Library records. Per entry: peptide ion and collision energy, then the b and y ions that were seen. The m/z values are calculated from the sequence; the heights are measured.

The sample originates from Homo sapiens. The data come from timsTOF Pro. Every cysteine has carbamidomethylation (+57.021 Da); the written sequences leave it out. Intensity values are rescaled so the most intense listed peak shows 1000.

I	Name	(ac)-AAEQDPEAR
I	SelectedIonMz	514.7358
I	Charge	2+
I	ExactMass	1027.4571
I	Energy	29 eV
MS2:
915.417(149) (y8)
844.380(250) (y7)
715.337(280) (y6)
587.278(557) (y5)
472.251(1000) (y4)
375.199(247) (y3)
246.156(380) (y2)
$$$$

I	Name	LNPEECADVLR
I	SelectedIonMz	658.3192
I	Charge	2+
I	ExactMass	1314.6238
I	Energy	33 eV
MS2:
1088.504(857) (y9)
991.451(976) (y8)
862.409(988) (y7)
733.366(1000) (y6)
573.336(548) (y5)
387.271(952) (y3)
$$$$

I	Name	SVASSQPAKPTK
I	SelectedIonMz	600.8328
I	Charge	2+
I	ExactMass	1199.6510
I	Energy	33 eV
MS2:
1014.558(631) (y10)
943.521(875) (y9)
856.489(401) (y8)
769.457(592) (y7)
641.398(1000) (y6)
473.308(441) (y4)
345.213(559) (y3)
345.177(480) (b4)
$$$$

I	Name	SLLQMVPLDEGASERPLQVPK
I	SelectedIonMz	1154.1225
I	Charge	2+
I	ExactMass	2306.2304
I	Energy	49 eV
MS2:
1425.733(438) (y13)
1310.706(243) (y12)
1053.605(660) (y9)
966.573(285) (y8)
573.307(417) (b5)
244.166(1000) (y2)
201.123(931) (b2)
$$$$

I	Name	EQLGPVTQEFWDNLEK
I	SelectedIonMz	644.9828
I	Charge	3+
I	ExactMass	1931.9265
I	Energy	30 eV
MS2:
1309.606(500) (y10)
1080.500(164) (y8)
982.484(428) (b9)
951.457(460) (y7)
804.389(467) (y6)
781.878(566) (y13²⁺)
624.335(559) (b6)
618.309(467) (y5)
604.783(1000) (y9²⁺)
428.214(559) (b4)
$$$$

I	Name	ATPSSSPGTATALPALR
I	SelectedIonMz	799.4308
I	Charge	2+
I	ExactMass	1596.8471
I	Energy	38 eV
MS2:
1425.770(500) (y15)
1328.717(529) (y14)
1241.685(307) (y13)
1154.653(743) (y12)
1067.621(1000) (y11)
970.568(314) (y10)
913.547(622) (y9)
857.400(793) (b10)
812.499(536) (y8)
786.363(471) (b9)
741.462(521) (y7)
685.315(400) (b8)
640.414(607) (y6)
628.294(686) (b7)
569.377(379) (y5)
531.241(736) (b6)
456.293(479) (y4)
357.177(729) (b4)
$$$$

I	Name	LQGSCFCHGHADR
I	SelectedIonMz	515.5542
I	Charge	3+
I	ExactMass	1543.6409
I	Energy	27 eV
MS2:
853.333(474) (b7)
852.353(880) (y7)
716.286(594) (y12²⁺)
693.302(752) (b6)
692.322(1000) (y6)
652.256(534) (y11²⁺)
623.746(955) (y10²⁺)
555.263(489) (y5)
500.214(805) (y8²⁺)
$$$$

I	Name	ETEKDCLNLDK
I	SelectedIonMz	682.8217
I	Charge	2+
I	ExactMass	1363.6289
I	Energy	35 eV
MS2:
1218.531(311) (b10)
1005.503(56) (y8)
990.420(472) (b8)
877.408(578) (y7)
763.293(294) (b6)
762.381(289) (y6)
602.351(272) (y5)
489.267(228) (y4)
375.224(1000) (y3)
262.140(833) (y2)
$$$$